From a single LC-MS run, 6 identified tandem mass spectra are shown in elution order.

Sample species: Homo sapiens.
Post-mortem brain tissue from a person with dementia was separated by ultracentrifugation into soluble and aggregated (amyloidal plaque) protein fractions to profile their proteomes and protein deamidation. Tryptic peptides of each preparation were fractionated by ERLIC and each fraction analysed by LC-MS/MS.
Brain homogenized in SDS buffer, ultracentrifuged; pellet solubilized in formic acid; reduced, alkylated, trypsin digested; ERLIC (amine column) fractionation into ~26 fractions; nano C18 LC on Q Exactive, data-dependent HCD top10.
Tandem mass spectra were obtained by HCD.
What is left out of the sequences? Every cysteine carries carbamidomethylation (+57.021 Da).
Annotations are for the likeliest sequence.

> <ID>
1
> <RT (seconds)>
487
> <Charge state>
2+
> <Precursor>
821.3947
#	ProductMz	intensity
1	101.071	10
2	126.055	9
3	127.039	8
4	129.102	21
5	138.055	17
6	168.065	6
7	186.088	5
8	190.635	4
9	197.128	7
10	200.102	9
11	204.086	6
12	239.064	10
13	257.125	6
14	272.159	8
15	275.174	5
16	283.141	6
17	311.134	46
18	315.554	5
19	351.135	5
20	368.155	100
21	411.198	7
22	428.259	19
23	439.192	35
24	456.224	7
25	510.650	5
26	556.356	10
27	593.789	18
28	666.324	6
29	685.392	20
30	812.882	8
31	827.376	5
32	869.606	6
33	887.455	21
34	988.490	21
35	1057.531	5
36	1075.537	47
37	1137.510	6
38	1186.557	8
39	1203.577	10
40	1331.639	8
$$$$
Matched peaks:
| m/z | ion |
|---|---|
| 272.159 | y3 |
| 428.259 | y4 |
| 556.356 | y5 |
| 685.392 | y6 |
| 887.455 | y8 |
| 988.490 | y9 |
| 1075.537 | y10 |
| 1203.577 | y11 |
| 1331.639 | y13 |
| 666.324 | y13^2 |
| 311.134 | b3 |
| 368.155 | b4 |
| 439.192 | b5 |
| 1057.531 | y10-H2O |
| 1186.557 | y11-NH3 |
| 593.789 | y11-NH3^2 |
| 351.135 | b4-NH3 |
| 283.141 | a3 |
| 411.198 | a5 |
| 812.882 | prec-NH3^2 |
| 197.128 | PV internal |
| 200.102 | AQ internal |
| 257.125 | AQG internal |
| 101.071 | imm. Q |
Interpretation: [-17.0265]-QAQGAQSTSDEKRPVG
Assignment confidence: 99%
Molecular formula: C66H108N22O27 | Cleavages seen: 10 of 15

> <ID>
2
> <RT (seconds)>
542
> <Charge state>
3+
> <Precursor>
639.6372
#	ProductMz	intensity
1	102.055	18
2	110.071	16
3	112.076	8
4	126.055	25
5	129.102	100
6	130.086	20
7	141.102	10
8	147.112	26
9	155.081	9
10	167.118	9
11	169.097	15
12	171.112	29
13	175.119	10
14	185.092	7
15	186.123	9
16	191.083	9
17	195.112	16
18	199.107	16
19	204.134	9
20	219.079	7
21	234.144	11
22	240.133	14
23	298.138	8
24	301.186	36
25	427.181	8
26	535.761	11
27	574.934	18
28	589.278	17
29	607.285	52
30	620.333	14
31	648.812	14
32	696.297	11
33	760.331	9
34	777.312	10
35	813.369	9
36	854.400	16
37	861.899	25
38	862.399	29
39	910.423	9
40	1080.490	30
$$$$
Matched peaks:
| m/z | ion |
|---|---|
| 147.112 | y1 |
| 204.134 | y2 |
| 301.186 | y3 |
| 535.761 | y11^2 |
| 648.812 | y13^2 |
| 813.369 | y16^2 |
| 861.899 | y17^2 |
| 574.934 | y17^3 |
| 910.423 | y18^2 |
| 607.285 | y18^3 |
| 195.112 | b2 |
| 129.102 | y1-H2O |
| 130.086 | y1-NH3 |
| 186.123 | y2-H2O |
| 167.118 | a2 |
| 298.138 | PAE internal |
| 427.181 | PAEE internal |
| 102.055 | imm. E |
| 862.399 | y17^2+i |
Interpretation: PPPAEEPEARPDGEGSPGK
Assignment confidence: 90%
Molecular formula: C81H125N23O31 | Cleavages seen: 8 of 18

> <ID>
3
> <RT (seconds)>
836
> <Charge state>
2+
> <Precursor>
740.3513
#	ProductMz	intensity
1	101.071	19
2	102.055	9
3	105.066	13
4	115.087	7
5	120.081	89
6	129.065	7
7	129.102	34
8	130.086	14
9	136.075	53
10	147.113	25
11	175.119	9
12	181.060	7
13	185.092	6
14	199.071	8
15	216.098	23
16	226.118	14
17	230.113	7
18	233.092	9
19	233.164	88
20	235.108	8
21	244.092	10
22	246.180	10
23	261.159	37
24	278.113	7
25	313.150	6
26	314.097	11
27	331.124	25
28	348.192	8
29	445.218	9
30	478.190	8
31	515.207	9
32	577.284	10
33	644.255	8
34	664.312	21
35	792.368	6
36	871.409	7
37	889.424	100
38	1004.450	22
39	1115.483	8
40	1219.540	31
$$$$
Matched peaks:
| m/z | ion |
|---|---|
| 147.113 | y1 |
| 246.180 | y2 |
| 577.284 | y5 |
| 664.312 | y6 |
| 792.368 | y7 |
| 889.424 | y8 |
| 445.218 | y8^2 |
| 1004.450 | y9 |
| 1219.540 | y11 |
| 261.159 | b2 |
| 348.192 | b3 |
| 129.102 | y1-H2O |
| 130.086 | y1-NH3 |
| 871.409 | y8-H2O |
| 1115.483 | y10-NH3 |
| 233.164 | a2 |
| 216.098 | SQ internal |
| 226.118 | PQ internal |
| 235.108 | FS internal |
| 244.092 | QD internal |
| 313.150 | PQS internal |
| 331.124 | SQD internal |
| 478.190 | FSQD internal |
| 515.207 | PQSSD internal |
| 644.255 | PQSSDE internal |
| 101.071 | imm. Q |
| 102.055 | imm. E |
| 120.081 | imm. F |
Interpretation: IFSQDPQSSDEVK
Assignment confidence: 99%
Molecular formula: C63H98N16O25 | Cleavages seen: 9 of 12

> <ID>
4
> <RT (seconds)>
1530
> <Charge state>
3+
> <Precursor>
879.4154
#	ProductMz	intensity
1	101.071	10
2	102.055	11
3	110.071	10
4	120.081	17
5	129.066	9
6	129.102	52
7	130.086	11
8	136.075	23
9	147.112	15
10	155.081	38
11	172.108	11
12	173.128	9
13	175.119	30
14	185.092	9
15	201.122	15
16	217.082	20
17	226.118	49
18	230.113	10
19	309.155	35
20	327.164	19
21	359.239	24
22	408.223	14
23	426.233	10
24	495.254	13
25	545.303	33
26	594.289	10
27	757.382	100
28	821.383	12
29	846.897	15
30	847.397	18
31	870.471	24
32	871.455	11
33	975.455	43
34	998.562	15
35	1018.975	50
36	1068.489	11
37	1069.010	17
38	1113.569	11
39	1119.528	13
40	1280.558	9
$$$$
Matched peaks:
| m/z | ion |
|---|---|
| 175.119 | y1 |
| 359.239 | y3 |
| 545.303 | y5 |
| 757.382 | y7 |
| 870.471 | y8 |
| 998.562 | y9 |
| 975.455 | y18^2 |
| 1018.975 | y19^2 |
| 101.071 | GA-CO internal |
| 129.066 | GA internal |
| 155.081 | PG internal |
| 173.128 | TV-CO internal |
| 185.092 | SP internal |
| 201.122 | TV internal |
| 226.118 | PGA internal |
| 230.113 | GAT internal |
| 327.164 | PGAT internal |
| 426.233 | PGATV internal |
| 102.055 | imm. E |
| 136.075 | imm. Y |
Interpretation: SSPGATVSPSSSDAEYDKLPDADLAR
Assignment confidence: 90%
Molecular formula: C110H174N30O45 | Cleavages seen: 8 of 25

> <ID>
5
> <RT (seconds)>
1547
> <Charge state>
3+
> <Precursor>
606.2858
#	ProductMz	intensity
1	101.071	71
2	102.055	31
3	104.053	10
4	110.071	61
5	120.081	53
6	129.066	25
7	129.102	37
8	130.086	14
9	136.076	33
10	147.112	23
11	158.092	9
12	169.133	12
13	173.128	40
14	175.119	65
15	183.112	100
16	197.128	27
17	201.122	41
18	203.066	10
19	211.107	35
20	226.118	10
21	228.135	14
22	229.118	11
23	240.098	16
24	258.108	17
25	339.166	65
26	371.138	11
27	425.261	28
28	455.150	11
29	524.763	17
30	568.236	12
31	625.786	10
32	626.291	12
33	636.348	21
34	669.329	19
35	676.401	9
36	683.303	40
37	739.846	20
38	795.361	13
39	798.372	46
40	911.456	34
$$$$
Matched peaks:
| m/z | ion |
|---|---|
| 175.119 | y1 |
| 425.261 | y3 |
| 669.329 | y5 |
| 798.372 | y6 |
| 911.456 | y7 |
| 524.763 | y8^2 |
| 625.786 | y10^2 |
| 683.303 | y11^2 |
| 739.846 | y12^2 |
| 211.107 | b2 |
| 339.166 | b3 |
| 158.092 | y1-NH3 |
| 795.361 | y13-NH3^2 |
| 183.112 | a2 |
| 201.122 | LD-CO internal |
| 203.066 | DS internal |
| 228.135 | VQ internal |
| 229.118 | LD internal |
| 455.150 | DSDH internal |
| 101.071 | imm. Q |
| 102.055 | imm. E |
| 110.071 | imm. H |
| 626.291 | y10^2+i |
Interpretation: [-17.0265]-QVQLDSDHLEEDIHR
Assignment confidence: 99%
Molecular formula: C76H117N23O29 | Cleavages seen: 10 of 14

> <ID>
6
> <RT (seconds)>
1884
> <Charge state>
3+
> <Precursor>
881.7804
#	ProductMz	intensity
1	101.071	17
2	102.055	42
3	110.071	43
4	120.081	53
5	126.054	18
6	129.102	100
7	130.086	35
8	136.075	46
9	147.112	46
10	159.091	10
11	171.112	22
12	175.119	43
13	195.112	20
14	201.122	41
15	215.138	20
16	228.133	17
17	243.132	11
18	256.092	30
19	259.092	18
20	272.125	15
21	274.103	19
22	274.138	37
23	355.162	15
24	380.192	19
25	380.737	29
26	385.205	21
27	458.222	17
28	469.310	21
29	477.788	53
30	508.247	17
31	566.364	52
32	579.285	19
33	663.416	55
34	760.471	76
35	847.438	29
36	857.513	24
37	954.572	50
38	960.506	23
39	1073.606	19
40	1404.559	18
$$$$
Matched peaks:
| m/z | ion |
|---|---|
| 147.112 | y1 |
| 469.310 | y4 |
| 566.364 | y5 |
| 663.416 | y6 |
| 760.471 | y7 |
| 380.737 | y7^2 |
| 857.513 | y8 |
| 954.572 | y9 |
| 477.788 | y9^2 |
| 171.112 | b2 |
| 385.205 | b4 |
| 129.102 | y1-H2O |
| 130.086 | y1-NH3 |
| 272.125 | GVD internal |
| 102.055 | imm. E |
Interpretation: LGVDLGSMDEEEEIATPPPPPPPKK
Assignment confidence: 90%
Molecular formula: C117H187N27O40S | Cleavages seen: 9 of 24